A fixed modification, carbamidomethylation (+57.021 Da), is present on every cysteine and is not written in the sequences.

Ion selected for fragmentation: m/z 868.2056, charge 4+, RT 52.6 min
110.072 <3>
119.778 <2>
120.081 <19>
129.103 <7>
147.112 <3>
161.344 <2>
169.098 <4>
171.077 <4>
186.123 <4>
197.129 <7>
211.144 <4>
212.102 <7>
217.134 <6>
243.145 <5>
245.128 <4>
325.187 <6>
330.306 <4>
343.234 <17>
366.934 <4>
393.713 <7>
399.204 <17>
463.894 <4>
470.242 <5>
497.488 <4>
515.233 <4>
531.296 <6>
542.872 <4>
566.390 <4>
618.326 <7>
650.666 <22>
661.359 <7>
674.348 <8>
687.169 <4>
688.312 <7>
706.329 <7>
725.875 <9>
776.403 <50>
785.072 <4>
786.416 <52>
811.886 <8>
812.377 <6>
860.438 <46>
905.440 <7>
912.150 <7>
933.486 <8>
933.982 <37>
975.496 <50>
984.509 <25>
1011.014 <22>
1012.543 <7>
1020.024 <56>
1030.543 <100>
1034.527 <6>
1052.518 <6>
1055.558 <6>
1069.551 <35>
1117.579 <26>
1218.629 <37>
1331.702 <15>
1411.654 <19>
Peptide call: GGKPQFGLGELSAHATPAFTAVLTSPFPASGMPVK isolated at M+1
Estimated confidence: 90%
Mods: none
Molecular formula: C159H246N40O45S
Theoretical neutral mass: 3467.7911 Da
Bond coverage: 17 of 34
Protein: Collagen alpha-2(VIII) chain (COL8A2, P25067)
Location: 559-593
Organism: Homo sapiens
Stretches of unproven order: G1-K3, P4-A15, P17-A18, P28-A29, G31-M32, P33-V34
Matched peaks: imm(H) 110.07, imm(F) 120.08, y1-H2O 129.10, y1 147.11, PA internal 169.10, GK internal 186.12, PV internal 197.13, PF-CO internal 217.13, b3 243.15, PF internal 245.13, y3 343.23, y8++ 393.71, y5 531.30, y6 618.33, b15++ 725.88, b16++ 776.40, y8 786.42, b18++ 860.44, y9 933.49, b19++ 933.98, b20-H2O++ 975.50, b20++ 984.51, b21-H2O++ 1011.01, y10-H2O 1012.54, b21++ 1020.02, y10 1030.54, b22++ 1069.55, y11 1117.58, y12 1218.63, y13 1331.70

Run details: The sample material stems from Homo sapiens. Protease used: trypsin. Fragmentation | HCD.